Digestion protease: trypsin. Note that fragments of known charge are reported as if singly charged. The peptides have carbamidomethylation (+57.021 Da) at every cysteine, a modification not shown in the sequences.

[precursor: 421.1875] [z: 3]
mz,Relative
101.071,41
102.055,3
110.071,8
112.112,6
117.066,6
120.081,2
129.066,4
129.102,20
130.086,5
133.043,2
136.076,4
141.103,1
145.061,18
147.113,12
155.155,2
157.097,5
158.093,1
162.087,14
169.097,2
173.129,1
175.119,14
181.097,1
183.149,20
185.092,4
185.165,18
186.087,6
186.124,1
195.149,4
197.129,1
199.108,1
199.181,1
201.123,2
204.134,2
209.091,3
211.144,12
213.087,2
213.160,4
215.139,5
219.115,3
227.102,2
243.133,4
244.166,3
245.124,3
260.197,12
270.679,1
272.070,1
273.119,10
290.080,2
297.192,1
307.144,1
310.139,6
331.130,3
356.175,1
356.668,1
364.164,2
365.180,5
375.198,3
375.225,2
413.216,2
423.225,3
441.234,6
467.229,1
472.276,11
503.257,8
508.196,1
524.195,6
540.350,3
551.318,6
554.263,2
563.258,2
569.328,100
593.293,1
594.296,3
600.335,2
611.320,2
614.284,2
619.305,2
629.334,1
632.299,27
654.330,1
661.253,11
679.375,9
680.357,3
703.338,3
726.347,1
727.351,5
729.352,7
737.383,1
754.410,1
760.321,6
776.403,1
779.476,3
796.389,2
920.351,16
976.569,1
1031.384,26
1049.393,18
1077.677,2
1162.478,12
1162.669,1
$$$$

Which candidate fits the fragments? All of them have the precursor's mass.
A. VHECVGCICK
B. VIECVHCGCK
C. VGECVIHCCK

B: VIECVHCGCK.

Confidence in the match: secure
Peaks accounted for: 102.06 -> immonium E, 110.07 -> immonium H, 129.10 -> y1-H2O, 130.09 -> y1-NH3, 133.04 -> immonium C(cam), 147.11 -> y1, 185.17 -> a2, 195.15 -> b2-H2O, 213.16 -> b2, 307.14 -> y2, 331.13 -> y5++, 364.16 -> y3, 524.20 -> y4, 661.25 -> y5, 760.32 -> y6, 920.35 -> y7, 1031.38 -> y8-H2O, 1049.39 -> y8, 1162.48 -> y9